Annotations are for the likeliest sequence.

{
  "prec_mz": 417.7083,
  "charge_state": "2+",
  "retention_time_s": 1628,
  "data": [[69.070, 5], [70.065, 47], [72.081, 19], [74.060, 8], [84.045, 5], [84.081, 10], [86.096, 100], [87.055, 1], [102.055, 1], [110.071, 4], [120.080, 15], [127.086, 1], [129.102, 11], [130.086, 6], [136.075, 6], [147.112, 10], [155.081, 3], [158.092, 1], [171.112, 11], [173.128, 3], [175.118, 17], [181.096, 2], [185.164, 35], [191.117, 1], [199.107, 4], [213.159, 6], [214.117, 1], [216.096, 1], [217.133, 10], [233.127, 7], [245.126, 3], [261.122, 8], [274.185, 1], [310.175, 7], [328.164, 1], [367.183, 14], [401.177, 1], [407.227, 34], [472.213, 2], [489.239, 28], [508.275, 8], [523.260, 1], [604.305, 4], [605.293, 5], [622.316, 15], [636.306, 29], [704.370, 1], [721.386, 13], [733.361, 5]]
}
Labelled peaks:
immonium P 70.07
a(1) 74.06
immonium Q-NH3 84.05
immonium F 120.08
y(1)-NH3 158.09
a(2) 171.11
y(1) 175.12
b(2)-H2O 181.10
b(2) 199.11
y(4)^2+ 245.13
b(3)-H2O 328.16
y(6)^2+ 367.18
y(3)-NH3 401.18
y(4)-NH3 472.21
y(4) 489.24
y(5) 636.31
y(6) 733.36
Leading candidate: TPFAQDR - very strong, 98%
Calculated mass: 833.4032 Da
Error: -1.3 ppm
Further peaks fit a co-eluting peptide: IVNTPYK [z=2] - y(1) 147.11, b(2) 213.16, y(2) 310.18, y(3) 407.23, y(4) 508.28, y(5) 622.32, y(6) 721.39

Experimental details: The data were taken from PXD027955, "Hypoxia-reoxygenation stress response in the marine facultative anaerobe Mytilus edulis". Source species: Mytilus edulis. Conditions of this sample: material: digestive gland mitochondria; extract: phosphoprotein enrichment; treatment: hypoxia-reoxygenation (10 min anoxia, 15 min reoxygenation). The proteins were cleaved with trypsin. The instrument was Q Exactive.